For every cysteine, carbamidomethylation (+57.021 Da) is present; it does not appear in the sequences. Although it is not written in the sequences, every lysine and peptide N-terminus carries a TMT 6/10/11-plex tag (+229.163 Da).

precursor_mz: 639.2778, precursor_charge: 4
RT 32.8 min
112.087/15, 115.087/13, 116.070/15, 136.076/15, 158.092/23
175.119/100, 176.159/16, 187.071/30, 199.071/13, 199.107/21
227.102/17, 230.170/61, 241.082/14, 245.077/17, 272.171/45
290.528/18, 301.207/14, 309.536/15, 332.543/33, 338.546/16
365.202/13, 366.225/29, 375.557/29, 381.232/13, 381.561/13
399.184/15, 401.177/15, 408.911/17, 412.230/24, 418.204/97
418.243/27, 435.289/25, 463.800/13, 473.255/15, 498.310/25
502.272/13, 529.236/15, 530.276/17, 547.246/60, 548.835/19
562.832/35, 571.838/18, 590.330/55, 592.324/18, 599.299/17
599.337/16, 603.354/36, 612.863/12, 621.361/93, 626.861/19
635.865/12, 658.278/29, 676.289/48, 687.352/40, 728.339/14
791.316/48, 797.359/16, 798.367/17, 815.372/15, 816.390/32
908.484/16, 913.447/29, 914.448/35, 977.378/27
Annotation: 175.119 = y1 +R, 418.204 = y4 +GGE, 547.246 = y5 +E, 676.289 = y6 +E, 791.316 = y7 +D, 977.378 = y9 +GE, 158.092 = y1-NH3, 401.177 = y4-NH3, 529.236 = y5-H2O, 658.278 = y6-H2O, 435.289 = b4-H3PO4^2+, 463.800 = b5-H3PO4^2+, 112.087 = imm R-NH3, 230.170 = tag ion
Rank 1: RKGS(+79.97)GS(+79.97)EQEGEDEEGGER
Chance of being right: 90%
Also possible: none in contention
PTMs: phosphorylation on S4 and phosphorylation on S6; Calculated mass: 2553.0787 Da; Error: +1.3 ppm; Precursor neutral mass: 2553.082 Da

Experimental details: The origin of the sample is Homo sapiens. Proteins were proteolysed with trypsin. Acquired on Q Exactive.